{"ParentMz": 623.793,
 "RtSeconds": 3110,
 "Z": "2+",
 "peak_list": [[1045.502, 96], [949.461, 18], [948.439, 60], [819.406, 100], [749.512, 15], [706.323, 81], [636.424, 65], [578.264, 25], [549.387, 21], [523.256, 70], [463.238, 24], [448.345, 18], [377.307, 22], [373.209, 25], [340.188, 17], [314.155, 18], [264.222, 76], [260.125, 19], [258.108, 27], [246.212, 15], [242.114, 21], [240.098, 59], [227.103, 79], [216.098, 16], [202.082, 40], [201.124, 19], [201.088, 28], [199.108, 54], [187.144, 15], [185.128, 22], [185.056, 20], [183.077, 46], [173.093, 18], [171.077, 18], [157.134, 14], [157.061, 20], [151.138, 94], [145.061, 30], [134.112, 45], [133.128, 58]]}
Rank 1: SNPEIQDFMR(+10)
Chance of being right: 0.99
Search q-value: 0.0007 | Order not fixed by the main ion series: S1-N2, F8-M9
Fragment assignments:
ion	m/z
b2-NH3	185.056
y1	185.128
b2	202.082
internal PEI	340.188
y3	463.238
y8(2+)	523.256
y4	578.264
y5	706.323
y6	819.406
y7	948.439
y8	1045.502

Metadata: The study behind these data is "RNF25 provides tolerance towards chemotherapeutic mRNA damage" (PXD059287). Sample organism: Homo sapiens. The study asks how cells tolerate RNA damage caused by the chemotherapeutic nucleoside analogue azacytidine, and identifies RNF25 as a resistance factor and GCN1/GCN2 as mediators of the integrated stress response. Triple-SILAC-labelled HAP1 cells of different genotypes (control AAVS, RNF25, GCN1 or GCN2 knockout) were treated with cytidine or azacytidine for 4 hours. Labels were pooled, and ubiquitylome (diGly) and phosphoproteome enrichments were analysed. Experimental condition: strain: HAP1; material: cells; dose: 5 µM; time: 4 hours; extract: diGly (ubiquitin remnant) peptide enrichment. Proteins were subjected to digestion with trypsin. Peptides were fragmented with HCD and the spectra were recorded on Q Exactive Plus.